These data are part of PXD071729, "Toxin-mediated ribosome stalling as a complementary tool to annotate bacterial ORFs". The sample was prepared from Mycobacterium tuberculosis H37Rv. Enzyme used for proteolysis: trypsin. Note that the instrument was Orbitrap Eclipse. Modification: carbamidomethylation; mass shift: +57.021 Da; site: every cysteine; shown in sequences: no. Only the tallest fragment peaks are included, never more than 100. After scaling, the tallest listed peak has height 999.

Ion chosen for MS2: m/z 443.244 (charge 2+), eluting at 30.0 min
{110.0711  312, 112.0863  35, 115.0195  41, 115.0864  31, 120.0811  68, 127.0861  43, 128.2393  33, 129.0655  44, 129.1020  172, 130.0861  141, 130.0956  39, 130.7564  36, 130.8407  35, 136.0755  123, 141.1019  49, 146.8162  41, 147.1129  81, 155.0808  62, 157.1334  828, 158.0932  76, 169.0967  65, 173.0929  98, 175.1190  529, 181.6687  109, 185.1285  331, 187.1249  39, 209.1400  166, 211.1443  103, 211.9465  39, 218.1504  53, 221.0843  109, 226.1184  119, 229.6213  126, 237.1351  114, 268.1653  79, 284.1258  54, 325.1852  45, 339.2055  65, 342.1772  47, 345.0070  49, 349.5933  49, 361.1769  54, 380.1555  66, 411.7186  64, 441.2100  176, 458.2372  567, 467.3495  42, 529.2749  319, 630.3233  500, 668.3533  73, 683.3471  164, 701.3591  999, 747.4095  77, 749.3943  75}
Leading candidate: ALATAPADR
How sure: confident, 99%
Alternatives: none close
Modifications: none | Chemical formula: C37H64N12O13 | Cleavages seen: 5 of 8 | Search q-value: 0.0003 | Order not fixed by the main ion series: A1-L2, P6-D8
Identified fragments: 112.0863 is R-NH3 immonium, 141.1019 is internal AP-CO, 155.0808 is internal AT-H2O, 157.1334 is a2+, 158.0932 is y1-NH3+, 169.0967 is internal AP, 173.0929 is internal AT, 175.1190 is y1+, 185.1285 is b2+, 229.6213 is y4++, 284.1258 is internal PAD, 339.2055 is b4-H2O+, 342.1772 is y7-H2O++, 441.2100 is y4-NH3+, 458.2372 is y4+, 529.2749 is y5+, 630.3233 is y6+, 683.3471 is y7-H2O+, 701.3591 is y7+